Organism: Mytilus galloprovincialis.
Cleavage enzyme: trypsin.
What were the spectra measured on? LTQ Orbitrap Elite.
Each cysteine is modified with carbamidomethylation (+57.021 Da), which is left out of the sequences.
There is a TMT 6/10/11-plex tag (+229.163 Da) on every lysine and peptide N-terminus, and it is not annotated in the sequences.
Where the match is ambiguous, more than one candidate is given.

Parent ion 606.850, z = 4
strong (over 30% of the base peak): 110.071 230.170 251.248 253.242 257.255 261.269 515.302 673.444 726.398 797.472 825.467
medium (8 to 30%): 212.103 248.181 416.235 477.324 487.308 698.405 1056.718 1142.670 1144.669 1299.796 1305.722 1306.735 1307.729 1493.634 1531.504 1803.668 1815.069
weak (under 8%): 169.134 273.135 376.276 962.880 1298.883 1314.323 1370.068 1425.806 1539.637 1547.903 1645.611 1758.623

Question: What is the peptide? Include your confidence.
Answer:
* EGVPNVHYGVIGSGRPVTK | confident, 99%

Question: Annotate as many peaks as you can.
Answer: 110.071 -> H immonium; 212.103 -> int. PN; 230.170 -> tag ion; 376.276 -> y1; 416.235 -> b2; 477.324 -> y2; 487.308 -> y7 2+; 515.302 -> b3; 673.444 -> y4; 698.405 -> a5; 726.398 -> b5; 797.472 -> a6; 825.467 -> b6; 1299.796 -> y11